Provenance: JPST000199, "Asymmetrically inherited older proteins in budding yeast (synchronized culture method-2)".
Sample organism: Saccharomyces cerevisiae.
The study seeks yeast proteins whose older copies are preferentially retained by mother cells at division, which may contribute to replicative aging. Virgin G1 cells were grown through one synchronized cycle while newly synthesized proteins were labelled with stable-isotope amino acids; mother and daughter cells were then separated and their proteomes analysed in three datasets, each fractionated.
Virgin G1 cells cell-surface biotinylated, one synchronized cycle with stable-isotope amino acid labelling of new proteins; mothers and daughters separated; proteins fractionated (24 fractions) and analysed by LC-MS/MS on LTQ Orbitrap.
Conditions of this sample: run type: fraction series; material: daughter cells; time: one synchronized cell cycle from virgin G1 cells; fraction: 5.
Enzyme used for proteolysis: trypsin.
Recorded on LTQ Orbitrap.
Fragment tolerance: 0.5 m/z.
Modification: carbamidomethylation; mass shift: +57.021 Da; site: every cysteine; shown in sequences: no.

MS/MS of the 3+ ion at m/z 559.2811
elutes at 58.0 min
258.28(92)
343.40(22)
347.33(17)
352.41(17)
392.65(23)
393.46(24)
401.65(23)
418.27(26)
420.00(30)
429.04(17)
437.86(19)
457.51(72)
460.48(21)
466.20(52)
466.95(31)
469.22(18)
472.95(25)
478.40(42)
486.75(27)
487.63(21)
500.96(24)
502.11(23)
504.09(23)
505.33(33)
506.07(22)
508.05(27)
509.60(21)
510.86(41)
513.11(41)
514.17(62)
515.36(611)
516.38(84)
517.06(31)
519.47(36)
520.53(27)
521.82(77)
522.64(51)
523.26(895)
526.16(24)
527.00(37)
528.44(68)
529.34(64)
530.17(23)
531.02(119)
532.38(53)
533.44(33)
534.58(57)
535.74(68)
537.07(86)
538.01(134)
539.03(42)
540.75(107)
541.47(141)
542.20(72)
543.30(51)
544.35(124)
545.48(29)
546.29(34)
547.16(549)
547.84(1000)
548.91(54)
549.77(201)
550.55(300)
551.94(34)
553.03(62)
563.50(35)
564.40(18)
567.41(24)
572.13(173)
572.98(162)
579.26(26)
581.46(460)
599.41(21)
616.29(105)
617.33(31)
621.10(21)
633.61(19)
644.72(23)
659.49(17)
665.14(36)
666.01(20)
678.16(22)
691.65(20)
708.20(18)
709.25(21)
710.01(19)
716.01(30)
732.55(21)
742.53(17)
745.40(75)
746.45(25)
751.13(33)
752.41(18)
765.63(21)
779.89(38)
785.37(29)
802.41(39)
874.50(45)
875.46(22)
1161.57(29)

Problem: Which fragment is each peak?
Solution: 258.28: y5++ | 418.27: y4 | 515.36: y5 | 516.38: y5 M+1 | 531.02: b9++ | 572.13: b10-H2O++ | 581.46: b10++ | 616.29: y6 | 617.33: y6 M+1 | 745.40: y7 | 746.45: y7 M+1 | 802.41: b7 | 874.50: y8 | 875.46: y8 M+1 | 1161.57: b10

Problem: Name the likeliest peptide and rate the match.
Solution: QKFDSPVEETPATAR - 99%